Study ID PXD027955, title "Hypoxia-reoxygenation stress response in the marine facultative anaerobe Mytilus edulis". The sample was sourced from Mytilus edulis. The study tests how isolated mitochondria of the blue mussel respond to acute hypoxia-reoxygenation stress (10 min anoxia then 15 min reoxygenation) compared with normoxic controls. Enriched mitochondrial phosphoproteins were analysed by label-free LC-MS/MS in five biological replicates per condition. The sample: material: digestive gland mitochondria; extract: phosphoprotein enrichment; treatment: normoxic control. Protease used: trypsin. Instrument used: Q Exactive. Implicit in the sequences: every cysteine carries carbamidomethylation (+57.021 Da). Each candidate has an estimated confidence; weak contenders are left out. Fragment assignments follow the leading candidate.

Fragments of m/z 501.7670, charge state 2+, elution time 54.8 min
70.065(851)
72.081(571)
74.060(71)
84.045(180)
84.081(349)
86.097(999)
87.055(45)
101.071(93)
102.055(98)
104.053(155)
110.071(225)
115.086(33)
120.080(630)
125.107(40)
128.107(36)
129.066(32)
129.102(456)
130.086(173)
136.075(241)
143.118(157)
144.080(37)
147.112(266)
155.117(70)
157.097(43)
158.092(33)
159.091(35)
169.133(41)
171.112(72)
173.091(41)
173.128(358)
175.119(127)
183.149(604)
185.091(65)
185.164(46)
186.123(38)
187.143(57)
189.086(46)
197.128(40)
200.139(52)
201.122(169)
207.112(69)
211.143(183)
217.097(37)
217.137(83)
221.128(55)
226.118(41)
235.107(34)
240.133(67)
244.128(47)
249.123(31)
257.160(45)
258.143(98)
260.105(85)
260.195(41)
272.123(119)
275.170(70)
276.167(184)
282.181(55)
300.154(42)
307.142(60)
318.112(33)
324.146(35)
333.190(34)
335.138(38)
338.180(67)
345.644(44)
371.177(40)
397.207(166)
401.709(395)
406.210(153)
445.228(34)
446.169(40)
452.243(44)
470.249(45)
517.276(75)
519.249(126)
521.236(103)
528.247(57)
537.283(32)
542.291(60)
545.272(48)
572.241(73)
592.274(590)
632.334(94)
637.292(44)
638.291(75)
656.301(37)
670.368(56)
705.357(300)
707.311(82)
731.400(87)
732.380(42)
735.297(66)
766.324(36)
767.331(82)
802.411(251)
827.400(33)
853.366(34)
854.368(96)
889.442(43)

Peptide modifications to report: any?
No, nothing to report.

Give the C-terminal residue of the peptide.
K, lysine.

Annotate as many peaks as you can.
ion	m/z
y1	147.112
y2	275.170
y3	406.210
y4	521.236
y5	592.274
y6	705.357
y7	802.411
y7(2+)	401.709
y8	889.442
y8(2+)	445.228
b2	201.122
y1-18	129.102
y1-17	130.086
y2-18	257.160
y2-17	258.143
a2	173.128
internal PIA	282.181
internal IAD	300.154
internal ADM	318.112
internal PIAD	397.207
internal ADMQ	446.169
internal PIADM	528.247
internal PIADMQ	656.301
Imm-P	70.065
Imm-Q-17	84.045
Imm-K-17	84.081
Imm-L/I	86.097
Imm-Q	101.071
Imm-M	104.053

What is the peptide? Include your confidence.
LSPIADMQK - near certain, 99%

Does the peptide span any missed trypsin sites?
No, none.

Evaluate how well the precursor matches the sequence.
Theoretical m/z 501.7681; mass error -2.1 ppm.

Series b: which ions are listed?
b2.

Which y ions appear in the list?
y1, y2, y3, y4, y5, y6, y7 and y8.